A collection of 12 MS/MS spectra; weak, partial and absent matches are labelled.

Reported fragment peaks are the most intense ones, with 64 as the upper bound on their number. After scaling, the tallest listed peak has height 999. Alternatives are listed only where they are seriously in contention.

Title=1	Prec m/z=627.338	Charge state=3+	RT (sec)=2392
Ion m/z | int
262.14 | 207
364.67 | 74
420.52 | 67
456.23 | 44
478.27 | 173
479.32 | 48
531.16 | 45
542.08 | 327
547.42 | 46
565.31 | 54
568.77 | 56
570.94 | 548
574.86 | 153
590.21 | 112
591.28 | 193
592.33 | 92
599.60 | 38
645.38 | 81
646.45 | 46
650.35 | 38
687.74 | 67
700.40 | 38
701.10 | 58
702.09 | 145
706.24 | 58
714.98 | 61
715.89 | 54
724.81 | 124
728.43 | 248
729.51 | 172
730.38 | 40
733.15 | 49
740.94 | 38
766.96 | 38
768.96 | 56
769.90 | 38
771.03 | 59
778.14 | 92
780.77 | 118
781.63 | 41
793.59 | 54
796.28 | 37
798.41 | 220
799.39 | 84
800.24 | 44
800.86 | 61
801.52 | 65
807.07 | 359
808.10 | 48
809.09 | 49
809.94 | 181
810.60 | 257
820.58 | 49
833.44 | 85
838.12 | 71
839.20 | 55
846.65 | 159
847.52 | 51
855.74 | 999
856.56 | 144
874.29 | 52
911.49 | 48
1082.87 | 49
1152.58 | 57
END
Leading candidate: (+57.02)-IPGKETDLLQHLSESR
P(correct): 0.85
Theoretical neutral mass: 1878.9799 Da
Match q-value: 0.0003
Marked peaks: 855.74 y15^2, 570.94 y15^3, 807.07 y14^2, 542.08 y9^2, 728.43 y6, 798.41 b7, 262.14 y2, 591.28 y5, 809.94 b14^2, 478.27 y4, 846.65 y15-H2O^2, 702.09 b12^2, 592.33 y5+i, 799.39 b7+i, 645.38 b11^2, 364.67 y6^2, 1152.58 b10, 565.31 b5-NH3, 911.49 b8, 479.32 y4+i, 456.23 b8^2

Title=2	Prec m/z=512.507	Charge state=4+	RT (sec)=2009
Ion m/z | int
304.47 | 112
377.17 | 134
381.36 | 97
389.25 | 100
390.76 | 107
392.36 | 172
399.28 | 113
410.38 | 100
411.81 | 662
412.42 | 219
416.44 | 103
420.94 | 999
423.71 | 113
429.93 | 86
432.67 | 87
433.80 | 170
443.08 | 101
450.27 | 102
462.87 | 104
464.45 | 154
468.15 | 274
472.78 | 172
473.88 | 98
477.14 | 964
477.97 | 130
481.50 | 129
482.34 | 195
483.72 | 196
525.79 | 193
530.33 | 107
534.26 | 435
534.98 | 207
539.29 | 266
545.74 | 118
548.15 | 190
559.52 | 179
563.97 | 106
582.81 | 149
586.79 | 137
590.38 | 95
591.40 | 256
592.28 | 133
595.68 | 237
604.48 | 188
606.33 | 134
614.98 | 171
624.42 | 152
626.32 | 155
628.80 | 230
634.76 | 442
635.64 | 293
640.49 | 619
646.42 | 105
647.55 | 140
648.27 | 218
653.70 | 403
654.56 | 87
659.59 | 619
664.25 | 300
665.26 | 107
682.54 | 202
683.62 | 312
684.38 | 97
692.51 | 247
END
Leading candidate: AGSRYEDSNNLGTSH(+57.02)LLR
P(correct): 0.70
Marked peaks: 420.94 y7^2, 659.59 y17^3, 640.49 y16^3, 634.76 y11^2, 534.26 y9^2, 683.62 b13^2, 664.25 b6, 591.40 y10^2, 692.51 y12^2, 682.54 y5, 604.48 b11^2, 665.26 b6+i

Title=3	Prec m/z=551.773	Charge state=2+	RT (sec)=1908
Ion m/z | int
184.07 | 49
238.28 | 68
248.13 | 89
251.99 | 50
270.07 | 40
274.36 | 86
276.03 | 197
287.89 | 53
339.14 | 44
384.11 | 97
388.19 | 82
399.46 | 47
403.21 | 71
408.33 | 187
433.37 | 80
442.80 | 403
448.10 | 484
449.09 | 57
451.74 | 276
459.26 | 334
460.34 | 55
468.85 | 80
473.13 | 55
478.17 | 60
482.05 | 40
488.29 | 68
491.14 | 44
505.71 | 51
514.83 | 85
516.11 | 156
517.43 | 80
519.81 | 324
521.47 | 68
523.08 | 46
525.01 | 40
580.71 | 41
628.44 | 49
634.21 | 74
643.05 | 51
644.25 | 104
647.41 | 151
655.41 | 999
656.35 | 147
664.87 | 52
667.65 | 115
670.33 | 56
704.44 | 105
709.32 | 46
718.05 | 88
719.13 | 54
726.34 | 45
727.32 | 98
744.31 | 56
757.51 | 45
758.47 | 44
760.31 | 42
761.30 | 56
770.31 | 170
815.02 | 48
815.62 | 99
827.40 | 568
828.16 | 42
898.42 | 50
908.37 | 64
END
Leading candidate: (+57.02)-M(+15.99)AGDPVANVR
P(correct): 0.75
Marked peaks: 655.41 y6, 827.40 y8, 448.10 b4, 459.26 y4, 276.03 b2, 770.31 y7, 656.35 y6+i, 644.25 b6, 248.13 a2, 388.19 y3, 449.09 b4+i, 460.34 y4+i, 898.42 y9

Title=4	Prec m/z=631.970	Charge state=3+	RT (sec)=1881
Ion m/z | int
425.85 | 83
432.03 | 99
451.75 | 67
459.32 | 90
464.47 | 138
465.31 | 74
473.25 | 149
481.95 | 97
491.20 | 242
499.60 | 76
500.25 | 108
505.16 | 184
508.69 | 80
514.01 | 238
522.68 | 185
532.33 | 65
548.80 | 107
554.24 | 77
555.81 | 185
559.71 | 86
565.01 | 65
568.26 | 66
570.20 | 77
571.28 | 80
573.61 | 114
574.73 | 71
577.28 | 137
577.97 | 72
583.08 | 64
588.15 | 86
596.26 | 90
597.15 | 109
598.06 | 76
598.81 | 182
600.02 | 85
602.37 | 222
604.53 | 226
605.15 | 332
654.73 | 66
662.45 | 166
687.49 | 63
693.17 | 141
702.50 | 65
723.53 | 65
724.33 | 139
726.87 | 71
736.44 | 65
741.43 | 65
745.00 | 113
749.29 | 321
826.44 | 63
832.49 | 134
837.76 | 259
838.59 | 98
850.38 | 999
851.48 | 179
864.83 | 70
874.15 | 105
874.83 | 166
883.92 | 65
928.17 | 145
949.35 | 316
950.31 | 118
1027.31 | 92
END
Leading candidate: QNKAEGLGM(+15.99)VTEEGSGE(+14.02)K
P(correct): 0.75
Alternatives: QNKAEGLGM(+15.99)VTE(+14.02)EGSGEK, probability 0.05; QNKAEGLGM(+15.99)VTEE(+14.02)GSGEK, probability 0.05
The peaks do not settle the modification site.
Marked peaks (best match): 850.38 y8, 749.29 y7, 949.35 y9, 491.20 y5, 522.68 b10^2, 851.48 y8+i, 662.45 y13^2, 473.25 b9^2 or y5-H2O, 724.33 b7-NH3, 577.28 y11^2, 950.31 y9+i, 573.61 b11^2, 548.80 y10^2, 425.85 y8^2, 571.28 b5, 554.24 b5-NH3, 726.87 y14^2, 702.50 b13^2, 741.43 b7, 826.44 y16^2

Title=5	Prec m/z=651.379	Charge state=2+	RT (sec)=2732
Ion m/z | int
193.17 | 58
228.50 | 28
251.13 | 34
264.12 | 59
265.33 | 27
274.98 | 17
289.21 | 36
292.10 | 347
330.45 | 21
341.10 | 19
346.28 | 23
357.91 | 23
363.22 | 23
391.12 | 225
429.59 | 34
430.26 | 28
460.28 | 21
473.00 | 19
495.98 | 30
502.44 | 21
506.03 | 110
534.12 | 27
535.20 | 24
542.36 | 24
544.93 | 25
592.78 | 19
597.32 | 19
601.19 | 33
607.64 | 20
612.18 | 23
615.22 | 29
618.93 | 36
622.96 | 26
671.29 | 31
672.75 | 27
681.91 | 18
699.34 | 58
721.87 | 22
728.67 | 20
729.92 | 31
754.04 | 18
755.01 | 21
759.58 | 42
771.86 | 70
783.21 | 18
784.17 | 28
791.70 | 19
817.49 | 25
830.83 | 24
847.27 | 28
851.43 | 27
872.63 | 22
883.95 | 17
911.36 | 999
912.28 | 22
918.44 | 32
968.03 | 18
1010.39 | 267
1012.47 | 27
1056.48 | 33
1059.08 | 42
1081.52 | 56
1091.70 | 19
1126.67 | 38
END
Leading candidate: (+57.02)-YAVPDQILVVK
P(correct): 0.80
Marked peaks: 911.36 y8, 292.10 b2, 1010.39 y9, 391.12 b3, 506.03 y9^2, 264.12 a2, 699.34 y6, 1081.52 y10, 1056.48 b9, 363.22 a3, 912.28 y8+i

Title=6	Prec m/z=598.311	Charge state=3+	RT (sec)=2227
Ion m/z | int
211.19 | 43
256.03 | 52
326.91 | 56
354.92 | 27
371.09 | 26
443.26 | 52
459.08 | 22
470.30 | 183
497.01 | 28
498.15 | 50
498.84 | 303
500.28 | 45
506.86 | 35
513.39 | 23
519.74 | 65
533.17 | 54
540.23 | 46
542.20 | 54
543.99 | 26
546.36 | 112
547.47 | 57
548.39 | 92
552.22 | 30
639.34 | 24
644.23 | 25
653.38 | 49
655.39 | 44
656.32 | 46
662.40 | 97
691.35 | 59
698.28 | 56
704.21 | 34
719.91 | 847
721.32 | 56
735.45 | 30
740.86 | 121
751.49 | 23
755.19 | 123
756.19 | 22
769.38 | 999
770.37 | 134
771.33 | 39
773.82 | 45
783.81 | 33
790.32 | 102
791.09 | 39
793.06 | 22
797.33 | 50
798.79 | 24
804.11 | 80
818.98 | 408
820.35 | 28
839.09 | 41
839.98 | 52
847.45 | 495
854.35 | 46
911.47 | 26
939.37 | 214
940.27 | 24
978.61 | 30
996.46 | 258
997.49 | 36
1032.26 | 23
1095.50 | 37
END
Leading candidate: VGVVDEVVPEDQVH(+57.02)SK
P(correct): 0.60
Alternatives: VGVVDEVVPED(+57.02)QVHSK, probability 0.05
The peaks do not settle the modification site.
Marked peaks (best match): 769.38 y13^2, 719.91 y12^2, 847.45 y15^2, 818.98 y14^2, 498.84 y8^2, 996.46 y8, 470.30 b5, 546.36 y14^3, 662.40 y11^2, 548.39 y9^2, 698.28 b7, 256.03 b3, 797.33 b8, 655.39 y5, 1095.50 y9, 997.49 y8+i

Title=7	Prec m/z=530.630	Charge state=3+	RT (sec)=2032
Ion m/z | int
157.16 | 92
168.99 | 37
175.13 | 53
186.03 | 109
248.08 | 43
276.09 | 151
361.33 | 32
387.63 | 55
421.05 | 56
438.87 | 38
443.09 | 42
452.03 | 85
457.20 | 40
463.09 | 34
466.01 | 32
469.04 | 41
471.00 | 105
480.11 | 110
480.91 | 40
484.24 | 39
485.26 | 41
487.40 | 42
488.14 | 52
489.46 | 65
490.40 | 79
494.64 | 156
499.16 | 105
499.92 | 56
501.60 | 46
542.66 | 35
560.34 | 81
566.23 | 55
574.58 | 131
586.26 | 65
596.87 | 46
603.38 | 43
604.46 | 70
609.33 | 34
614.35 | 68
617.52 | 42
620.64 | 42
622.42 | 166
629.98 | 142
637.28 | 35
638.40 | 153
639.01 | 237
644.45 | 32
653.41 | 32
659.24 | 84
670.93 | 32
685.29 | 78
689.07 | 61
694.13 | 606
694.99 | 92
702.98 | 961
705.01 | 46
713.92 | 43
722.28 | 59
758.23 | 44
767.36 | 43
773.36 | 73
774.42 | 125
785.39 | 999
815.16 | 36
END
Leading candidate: GQQ(+0.98)QVFKGLNDKVK
P(correct): 0.50
Alternatives: GQQQ(+0.98)VFKGLNDKVK, probability 0.30; GQQQVFKGLN(+0.98)DKVK, probability 0.15
The peaks do not settle the modification site.
Marked peaks (best match): 702.98 y12^2, 694.13 y12-H2O^2, 494.64 b9^2, 638.40 y11^2, 574.58 y10^2, 186.03 b2, 773.36 y7, 603.38 y5

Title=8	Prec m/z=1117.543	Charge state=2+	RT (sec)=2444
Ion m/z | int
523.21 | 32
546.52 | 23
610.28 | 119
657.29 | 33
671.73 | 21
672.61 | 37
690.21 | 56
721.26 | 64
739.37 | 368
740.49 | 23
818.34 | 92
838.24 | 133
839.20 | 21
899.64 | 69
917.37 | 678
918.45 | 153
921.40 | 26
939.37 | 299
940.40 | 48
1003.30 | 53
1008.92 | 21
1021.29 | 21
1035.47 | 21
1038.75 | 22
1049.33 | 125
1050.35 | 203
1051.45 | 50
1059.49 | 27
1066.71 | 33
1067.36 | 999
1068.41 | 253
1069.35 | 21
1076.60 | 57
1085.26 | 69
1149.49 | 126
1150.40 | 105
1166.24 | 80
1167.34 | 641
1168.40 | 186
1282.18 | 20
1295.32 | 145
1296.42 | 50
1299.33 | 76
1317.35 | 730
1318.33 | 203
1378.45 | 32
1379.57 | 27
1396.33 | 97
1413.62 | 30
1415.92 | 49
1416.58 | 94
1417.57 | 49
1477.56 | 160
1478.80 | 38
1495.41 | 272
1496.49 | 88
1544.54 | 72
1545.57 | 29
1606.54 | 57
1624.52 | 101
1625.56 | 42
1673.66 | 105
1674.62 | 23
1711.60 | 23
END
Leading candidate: FAQTLEKVC(+47.98)VQTVESGAM(+15.99)TK
P(correct): 0.90
Theoretical neutral mass: 2233.0606 Da
Marked peaks: 1067.36 y10, 1317.35 y12, 917.37 b8, 1167.34 b10, 739.37 y7, 939.37 y9, 1495.41 b13, 1050.35 b9-H2O or y10-NH3, 1318.33 y12+i, 1168.40 b10+i, 1477.56 b13-H2O, 918.45 b8+i, 1295.32 b11, 838.24 y8, 1149.49 b10-H2O or y11-NH3, 1049.33 y10-H2O, 610.28 y6, 1673.66 y15, 1624.52 b14, 1396.33 b12, 1416.58 y13, 818.34 b7, 1496.49 b13+i, 1166.24 y11, 1299.33 y12-H2O, 1544.54 y14, 721.26 y7-H2O, 1606.54 b14-H2O, 690.21 b6, 1296.42 b11+i, 1417.57 y13+i, 940.40 y9+i, 1625.56 b14+i, 523.21 y5, 1378.45 b12-H2O, 1545.57 y14+i, 921.40 y9-H2O, 740.49 y7+i, 1674.62 y15+i, 1711.60 b15, 839.20 y8+i

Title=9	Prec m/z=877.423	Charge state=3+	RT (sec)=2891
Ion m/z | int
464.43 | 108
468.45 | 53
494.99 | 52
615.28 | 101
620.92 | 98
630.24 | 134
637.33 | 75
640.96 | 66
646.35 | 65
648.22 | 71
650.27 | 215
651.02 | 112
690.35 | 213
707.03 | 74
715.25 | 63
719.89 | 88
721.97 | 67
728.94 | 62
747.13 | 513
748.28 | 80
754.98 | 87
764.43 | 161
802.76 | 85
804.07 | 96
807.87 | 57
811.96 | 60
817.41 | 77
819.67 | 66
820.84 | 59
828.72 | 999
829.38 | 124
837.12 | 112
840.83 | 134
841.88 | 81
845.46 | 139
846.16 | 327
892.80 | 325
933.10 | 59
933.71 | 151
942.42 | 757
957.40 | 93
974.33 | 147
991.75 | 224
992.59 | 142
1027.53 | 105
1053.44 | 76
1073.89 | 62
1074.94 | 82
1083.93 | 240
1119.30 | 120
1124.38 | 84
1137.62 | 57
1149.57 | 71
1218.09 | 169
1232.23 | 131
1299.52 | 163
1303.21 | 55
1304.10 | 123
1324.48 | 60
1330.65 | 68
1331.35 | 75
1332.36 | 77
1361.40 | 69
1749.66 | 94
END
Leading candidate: EEQNFVVQN(+0.98)EINNM(+15.99)SFLITDTK
P(correct): 0.65
Alternatives: EEQNFVVQNEINN(+0.98)M(+15.99)SFLITDTK, probability 0.05; EEQNFVVQ(+0.98)NEINNM(+15.99)SFLITDTK, probability 0.05; EEQNFVVQNEIN(+0.98)NM(+15.99)SFLITDTK, probability 0.05
The peaks do not settle the modification site.
Marked peaks (best match): 828.72 y14^2, 942.42 y16^2, 747.13 b6, 846.16 b7, 892.80 y15^2, 1083.93 b18^2, 991.75 y17^2, 650.27 y11^2, 690.35 y6, 1299.52 y11, 974.33 b8, 630.24 b5-H2O, 837.12 y7, 1027.53 b17^2, 957.40 b8-NH3, 1074.94 b18-H2O^2, 748.28 b6+i, 1332.36 b11+i, 1053.44 y9-H2O, 1331.35 b11, 707.03 y12^2, 648.22 b5, 819.67 y14-H2O^2

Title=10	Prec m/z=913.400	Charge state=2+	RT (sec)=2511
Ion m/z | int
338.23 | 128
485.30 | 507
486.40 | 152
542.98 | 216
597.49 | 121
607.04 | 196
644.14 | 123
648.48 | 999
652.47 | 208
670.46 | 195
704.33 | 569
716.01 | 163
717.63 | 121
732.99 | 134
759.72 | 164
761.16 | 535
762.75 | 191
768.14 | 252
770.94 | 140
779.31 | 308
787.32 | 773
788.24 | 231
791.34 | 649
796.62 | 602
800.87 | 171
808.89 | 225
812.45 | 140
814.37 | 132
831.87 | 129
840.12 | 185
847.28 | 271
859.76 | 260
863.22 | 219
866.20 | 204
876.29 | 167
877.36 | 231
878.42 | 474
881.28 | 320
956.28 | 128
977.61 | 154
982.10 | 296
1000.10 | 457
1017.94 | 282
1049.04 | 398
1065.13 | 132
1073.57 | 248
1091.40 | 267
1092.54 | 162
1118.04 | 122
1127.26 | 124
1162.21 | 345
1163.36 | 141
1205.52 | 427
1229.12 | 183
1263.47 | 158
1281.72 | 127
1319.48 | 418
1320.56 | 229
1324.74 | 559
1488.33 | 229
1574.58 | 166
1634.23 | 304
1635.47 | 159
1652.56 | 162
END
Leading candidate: SFGSQNNNTDIM(+31.99)FYR
P(correct): 0.90
Theoretical neutral mass: 1824.7737 Da
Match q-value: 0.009
Marked peaks: 648.48 y4, 796.62 y13^2, 761.16 y5, 485.30 y3, 1205.52 y9, 1319.48 y10, 1091.40 y8, 768.14 y12^2, 1320.56 y10+i, 876.29 y6, 1574.58 y13-NH3, 1092.54 y8+i, 977.61 y7, 486.40 y3+i, 338.23 y2

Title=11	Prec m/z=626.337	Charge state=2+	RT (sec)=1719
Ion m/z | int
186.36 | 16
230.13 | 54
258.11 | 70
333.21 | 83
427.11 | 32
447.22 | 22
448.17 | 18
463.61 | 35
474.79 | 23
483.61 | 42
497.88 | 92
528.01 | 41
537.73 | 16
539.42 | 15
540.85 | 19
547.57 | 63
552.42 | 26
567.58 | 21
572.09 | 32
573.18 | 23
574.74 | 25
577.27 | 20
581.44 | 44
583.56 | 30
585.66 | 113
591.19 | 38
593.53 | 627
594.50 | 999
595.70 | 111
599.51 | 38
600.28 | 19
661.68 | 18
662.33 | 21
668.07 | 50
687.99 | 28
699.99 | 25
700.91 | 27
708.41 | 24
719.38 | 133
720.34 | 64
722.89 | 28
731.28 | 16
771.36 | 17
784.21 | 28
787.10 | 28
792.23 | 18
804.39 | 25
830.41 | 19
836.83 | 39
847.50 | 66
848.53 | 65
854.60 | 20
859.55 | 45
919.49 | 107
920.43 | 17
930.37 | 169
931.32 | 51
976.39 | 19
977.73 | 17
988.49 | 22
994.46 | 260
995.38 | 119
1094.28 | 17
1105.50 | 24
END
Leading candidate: (+57.02)-TVM(+15.99)KTGLDSVK
P(correct): 0.70
Marked peaks: 994.46 y9, 719.38 y7, 995.38 y9+i, 919.49 b8, 497.88 y9^2, 333.21 y3, 258.11 b2, 847.50 y8, 720.34 y7+i, 230.13 a2, 804.39 b7, 1105.50 b10, 988.49 b9-H2O, 920.43 b8+i

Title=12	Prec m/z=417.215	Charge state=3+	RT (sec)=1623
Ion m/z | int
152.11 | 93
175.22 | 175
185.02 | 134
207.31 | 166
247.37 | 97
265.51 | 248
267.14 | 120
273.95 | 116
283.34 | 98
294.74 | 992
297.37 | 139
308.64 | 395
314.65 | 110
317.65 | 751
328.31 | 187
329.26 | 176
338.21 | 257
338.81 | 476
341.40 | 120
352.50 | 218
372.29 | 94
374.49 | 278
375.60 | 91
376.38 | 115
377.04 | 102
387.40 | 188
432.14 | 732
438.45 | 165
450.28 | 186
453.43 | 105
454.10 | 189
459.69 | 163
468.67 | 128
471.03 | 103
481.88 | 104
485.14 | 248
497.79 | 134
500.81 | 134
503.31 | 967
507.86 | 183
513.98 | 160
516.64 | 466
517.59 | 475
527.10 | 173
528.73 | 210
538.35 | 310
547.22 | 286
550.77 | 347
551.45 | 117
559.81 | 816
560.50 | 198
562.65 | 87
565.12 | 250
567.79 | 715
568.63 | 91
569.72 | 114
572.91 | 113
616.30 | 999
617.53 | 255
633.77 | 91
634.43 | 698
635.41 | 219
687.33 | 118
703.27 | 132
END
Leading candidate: MSK(+14.02)AAISDQER
P(correct): 0.75
Marked peaks: 616.30 b6, 503.31 b5, 559.81 y10^2, 317.65 y5^2, 432.14 y3, 516.64 y9^2, 308.64 b6^2, 538.35 b10^2, 547.22 y4, 175.22 y1, 703.27 b7

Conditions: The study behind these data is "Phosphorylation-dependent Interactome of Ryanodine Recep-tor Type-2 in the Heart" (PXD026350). The sample under study is from Mus musculus. Sample conditions: material: heart ventricle lysate. Proteins were cut into peptides with trypsin. Spectra from LTQ Orbitrap Discovery, fragmentation method CID. Fragment tolerance: 0.5 m/z.